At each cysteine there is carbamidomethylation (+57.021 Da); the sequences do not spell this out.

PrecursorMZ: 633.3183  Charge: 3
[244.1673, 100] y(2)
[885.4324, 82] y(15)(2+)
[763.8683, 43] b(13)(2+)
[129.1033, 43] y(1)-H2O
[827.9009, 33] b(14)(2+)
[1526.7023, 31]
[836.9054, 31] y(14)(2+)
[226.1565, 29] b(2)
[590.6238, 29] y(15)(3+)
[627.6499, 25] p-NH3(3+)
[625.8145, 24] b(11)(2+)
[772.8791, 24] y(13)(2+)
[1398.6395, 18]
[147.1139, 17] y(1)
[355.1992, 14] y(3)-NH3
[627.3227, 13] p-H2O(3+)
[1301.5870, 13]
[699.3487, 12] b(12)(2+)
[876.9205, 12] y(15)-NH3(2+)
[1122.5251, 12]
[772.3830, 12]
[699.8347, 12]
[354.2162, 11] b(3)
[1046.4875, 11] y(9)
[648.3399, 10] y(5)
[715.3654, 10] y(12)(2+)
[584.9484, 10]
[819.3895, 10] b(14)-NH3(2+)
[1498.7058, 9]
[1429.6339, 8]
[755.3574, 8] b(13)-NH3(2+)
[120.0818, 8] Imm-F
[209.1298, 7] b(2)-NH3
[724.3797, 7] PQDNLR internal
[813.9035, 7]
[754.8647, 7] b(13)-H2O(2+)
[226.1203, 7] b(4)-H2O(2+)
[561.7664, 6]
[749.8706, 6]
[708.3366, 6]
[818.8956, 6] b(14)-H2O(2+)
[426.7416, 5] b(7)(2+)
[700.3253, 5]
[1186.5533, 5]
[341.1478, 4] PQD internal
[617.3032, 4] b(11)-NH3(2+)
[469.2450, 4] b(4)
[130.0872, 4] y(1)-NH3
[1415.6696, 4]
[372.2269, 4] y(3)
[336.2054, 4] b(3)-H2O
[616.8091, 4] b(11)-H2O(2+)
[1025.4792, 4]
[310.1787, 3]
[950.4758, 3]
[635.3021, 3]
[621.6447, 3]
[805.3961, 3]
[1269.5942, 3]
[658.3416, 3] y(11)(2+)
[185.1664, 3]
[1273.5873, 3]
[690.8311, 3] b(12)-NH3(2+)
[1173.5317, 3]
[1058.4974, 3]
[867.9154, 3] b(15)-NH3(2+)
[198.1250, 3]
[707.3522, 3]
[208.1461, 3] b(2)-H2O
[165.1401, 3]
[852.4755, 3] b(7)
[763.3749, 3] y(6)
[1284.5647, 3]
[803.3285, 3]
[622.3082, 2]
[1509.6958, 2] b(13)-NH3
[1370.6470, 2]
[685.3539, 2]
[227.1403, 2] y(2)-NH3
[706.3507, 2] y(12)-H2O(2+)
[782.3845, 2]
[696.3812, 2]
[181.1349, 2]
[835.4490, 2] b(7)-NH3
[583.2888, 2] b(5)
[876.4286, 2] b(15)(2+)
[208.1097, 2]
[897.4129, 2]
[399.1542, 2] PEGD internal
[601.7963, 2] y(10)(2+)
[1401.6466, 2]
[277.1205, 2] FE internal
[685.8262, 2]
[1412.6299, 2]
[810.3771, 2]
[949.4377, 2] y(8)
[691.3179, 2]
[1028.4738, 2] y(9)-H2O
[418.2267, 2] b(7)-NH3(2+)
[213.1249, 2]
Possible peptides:
- KPQDNLRPEGDFEQPK	firm
Modifications: none; Elemental formula: C82H128N24O28; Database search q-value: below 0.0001; Source protein: Titin isoform X1 (LOC113495447, A0A7E5VNR1); Organism: Trichoplusia ni; Neutral mass: 1896.933 Da

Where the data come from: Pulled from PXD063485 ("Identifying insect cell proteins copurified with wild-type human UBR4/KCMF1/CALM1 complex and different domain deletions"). In terms of species, the sample is from Trichoplusia ni. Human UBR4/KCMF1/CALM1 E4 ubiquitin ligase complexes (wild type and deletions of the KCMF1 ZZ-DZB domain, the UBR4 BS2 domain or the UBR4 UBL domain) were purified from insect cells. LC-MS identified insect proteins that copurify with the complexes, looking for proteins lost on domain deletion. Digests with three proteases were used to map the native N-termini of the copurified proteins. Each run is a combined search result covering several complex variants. The proteins underwent trypsin digestion. The mass spectrometer used was Orbitrap Exploris 480, with HCD as the fragmentation method.